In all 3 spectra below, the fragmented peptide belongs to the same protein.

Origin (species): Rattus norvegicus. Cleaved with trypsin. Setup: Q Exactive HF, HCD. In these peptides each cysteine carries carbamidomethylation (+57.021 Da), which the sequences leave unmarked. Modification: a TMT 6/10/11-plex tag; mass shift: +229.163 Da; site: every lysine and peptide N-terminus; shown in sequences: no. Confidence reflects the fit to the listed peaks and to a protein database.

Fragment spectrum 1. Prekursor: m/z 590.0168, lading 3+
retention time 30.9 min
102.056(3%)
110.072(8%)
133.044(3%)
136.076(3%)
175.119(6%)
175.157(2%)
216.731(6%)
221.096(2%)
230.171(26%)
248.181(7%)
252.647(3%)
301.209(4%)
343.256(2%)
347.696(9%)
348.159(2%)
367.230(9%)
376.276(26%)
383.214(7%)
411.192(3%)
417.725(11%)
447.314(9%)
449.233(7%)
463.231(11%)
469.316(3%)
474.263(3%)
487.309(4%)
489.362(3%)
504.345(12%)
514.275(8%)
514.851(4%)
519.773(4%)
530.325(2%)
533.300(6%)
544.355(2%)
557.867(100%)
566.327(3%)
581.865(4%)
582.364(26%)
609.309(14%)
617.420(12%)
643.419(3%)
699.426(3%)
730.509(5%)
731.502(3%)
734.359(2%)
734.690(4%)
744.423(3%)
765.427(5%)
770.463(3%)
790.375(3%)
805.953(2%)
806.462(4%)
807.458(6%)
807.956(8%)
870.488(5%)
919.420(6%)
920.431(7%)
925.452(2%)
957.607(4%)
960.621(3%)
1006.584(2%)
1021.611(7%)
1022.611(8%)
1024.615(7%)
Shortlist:
1. HQAQACLLLQK - confident, 99%
Fragment ions:
  376.276 y1
  617.420 y3
  730.509 y4
  367.230 b1
  566.327 b3
  347.696 b4^2
  765.427 b5
  383.214 b5^2
  925.452 b6
  463.231 b6^2
  519.773 b7^2
  487.309 y2-NH3
  110.072 immonium H
  133.044 immonium C(cam)
  230.171 intact tag

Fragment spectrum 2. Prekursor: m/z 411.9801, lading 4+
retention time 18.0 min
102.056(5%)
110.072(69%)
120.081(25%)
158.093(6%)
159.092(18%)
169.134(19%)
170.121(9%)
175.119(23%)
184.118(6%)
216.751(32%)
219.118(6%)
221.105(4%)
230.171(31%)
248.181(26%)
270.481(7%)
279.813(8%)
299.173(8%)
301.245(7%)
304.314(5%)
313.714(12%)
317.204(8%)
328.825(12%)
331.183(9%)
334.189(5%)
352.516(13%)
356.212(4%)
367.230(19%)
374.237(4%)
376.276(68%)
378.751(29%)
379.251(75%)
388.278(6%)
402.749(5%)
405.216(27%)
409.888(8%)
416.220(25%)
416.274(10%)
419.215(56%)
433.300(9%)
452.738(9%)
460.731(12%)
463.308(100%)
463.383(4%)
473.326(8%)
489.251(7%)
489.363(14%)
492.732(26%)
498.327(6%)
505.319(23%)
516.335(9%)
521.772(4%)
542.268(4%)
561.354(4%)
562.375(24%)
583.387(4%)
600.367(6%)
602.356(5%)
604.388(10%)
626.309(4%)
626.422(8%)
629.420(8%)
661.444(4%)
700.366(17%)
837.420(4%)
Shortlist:
1. HFGEHM(+15.99)VVSK - confident, 99%
Fragment ions:
  376.276 y1
  463.308 y2
  562.375 y3
  661.444 y4
  367.230 b1
  184.118 b1^2
  700.366 b4
  837.420 b5
  419.215 b5^2
  279.813 b5^3
  492.732 b6^2
  328.825 b6^3
  542.268 b7^2
  626.309 b9-H2O^2
  102.056 immonium E
  110.072 immonium H
  120.081 immonium F
  230.171 intact tag

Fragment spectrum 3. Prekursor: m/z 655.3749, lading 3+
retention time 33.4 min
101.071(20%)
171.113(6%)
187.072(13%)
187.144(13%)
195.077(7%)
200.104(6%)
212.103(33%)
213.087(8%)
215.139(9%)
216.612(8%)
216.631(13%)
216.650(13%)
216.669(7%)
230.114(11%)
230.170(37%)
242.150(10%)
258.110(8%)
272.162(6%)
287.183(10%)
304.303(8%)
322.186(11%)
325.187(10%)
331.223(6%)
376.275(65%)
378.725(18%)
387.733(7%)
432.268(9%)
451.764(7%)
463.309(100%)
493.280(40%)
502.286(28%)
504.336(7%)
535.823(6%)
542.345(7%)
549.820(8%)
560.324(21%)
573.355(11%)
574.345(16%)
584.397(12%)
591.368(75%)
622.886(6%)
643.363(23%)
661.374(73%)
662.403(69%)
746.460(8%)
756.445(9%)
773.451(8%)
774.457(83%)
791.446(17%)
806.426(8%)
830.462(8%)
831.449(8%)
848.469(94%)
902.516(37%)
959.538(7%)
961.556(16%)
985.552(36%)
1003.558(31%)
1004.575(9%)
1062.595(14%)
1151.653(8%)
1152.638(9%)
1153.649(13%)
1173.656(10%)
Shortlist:
1. TTQTLQTLGEAQSK - confident, 99%
Fragment ions:
  376.275 y1
  463.309 y2
  591.368 y3
  662.403 y4
  791.446 y5
  848.469 y6
  961.556 y7
  1062.595 y8
  331.223 b1
  432.268 b2
  560.324 b3
  661.374 b4
  774.457 b5
  902.516 b6
  1003.558 b7
  1173.656 b9
  573.355 y3-H2O
  574.345 y3-NH3
  287.183 y3-H2O^2
  830.462 y6-H2O
  831.449 y6-NH3
  643.363 b4-H2O
  756.445 b5-H2O
  985.552 b7-H2O
  746.460 a5
  171.113 int(LG)
  187.072 int(GE)
  187.144 int(TL-CO)
  200.104 int(AQ)
  212.103 int(TQ-H2O)
  215.139 int(TL)
  230.114 int(TQ)
  242.150 int(LQ)
  258.110 int(GEA)
  272.162 int(TLG)
  101.071 immonium Q
  230.170 intact tag

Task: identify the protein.
Myb-binding protein 1A (Mybbp1a, O35821).

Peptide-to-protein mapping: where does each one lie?
HFGEHMVVSK (330-339), HQAQACLLLQK (1025-1035), TTQTLQTLGEAQSK (1062-1075).

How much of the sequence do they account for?
The peptides cover 35 of the 1344 residues, i.e. 3%.